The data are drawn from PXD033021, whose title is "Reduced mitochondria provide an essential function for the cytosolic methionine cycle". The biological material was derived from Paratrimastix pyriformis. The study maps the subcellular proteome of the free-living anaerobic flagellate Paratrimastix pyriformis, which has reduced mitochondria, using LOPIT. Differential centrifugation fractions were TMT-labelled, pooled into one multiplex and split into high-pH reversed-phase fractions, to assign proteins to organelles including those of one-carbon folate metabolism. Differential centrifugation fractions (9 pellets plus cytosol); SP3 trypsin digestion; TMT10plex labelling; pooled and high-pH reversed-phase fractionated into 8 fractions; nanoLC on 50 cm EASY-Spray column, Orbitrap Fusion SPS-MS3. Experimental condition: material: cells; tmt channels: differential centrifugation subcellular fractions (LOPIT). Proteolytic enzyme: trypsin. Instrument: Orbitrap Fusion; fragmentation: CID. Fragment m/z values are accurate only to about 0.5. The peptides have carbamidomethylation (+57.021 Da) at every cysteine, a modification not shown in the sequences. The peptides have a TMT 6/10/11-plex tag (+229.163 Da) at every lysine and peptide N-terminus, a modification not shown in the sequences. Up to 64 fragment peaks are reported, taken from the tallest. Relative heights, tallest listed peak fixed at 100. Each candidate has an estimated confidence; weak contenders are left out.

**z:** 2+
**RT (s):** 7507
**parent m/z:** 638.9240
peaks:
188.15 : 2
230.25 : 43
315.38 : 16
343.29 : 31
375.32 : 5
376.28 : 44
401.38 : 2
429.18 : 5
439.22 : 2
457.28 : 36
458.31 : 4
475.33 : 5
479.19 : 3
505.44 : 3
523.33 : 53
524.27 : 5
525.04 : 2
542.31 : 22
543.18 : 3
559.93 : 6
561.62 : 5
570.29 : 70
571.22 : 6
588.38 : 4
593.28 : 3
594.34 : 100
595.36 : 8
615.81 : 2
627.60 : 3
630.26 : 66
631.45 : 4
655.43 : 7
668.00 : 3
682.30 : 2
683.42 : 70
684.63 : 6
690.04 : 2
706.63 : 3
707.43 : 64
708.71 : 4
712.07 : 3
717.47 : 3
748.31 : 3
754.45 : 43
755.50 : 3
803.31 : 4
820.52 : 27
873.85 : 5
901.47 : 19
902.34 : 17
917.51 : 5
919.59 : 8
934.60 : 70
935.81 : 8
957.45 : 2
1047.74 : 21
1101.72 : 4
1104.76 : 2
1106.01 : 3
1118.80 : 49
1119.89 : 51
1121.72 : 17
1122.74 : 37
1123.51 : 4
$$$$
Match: LNLIAFK (confidence 99%)
PTMs: only the fixed ones
Elemental formula: C56[13C]8H107N11[15N]2O13
Mass error: +1.1 ppm
Intensity explained: 68%
Protein match: ceramide glucosyltransferase (PAPYR_4873, A0ABQ8UJB9)
Protein's organism: Paratrimastix pyriformis
Precursor neutral mass: 1275.833 Da
Peak assignments:
315.38 → a1
343.29 → b1
376.28 → y1
429.18 → a2
439.22 → b2-18
457.28 → b2
458.31 → b2 iso1
523.33 → y2
524.27 → y2 iso1
542.31 → a3
570.29 → b3
571.22 → b3 iso1
594.34 → y3
595.36 → y3 iso1
630.26 → p-18(2+)
655.43 → a4
683.42 → b4
707.43 → y4
754.45 → b5
755.50 → b5 iso1
820.52 → y5
901.47 → b6
917.51 → y6-17
934.60 → y6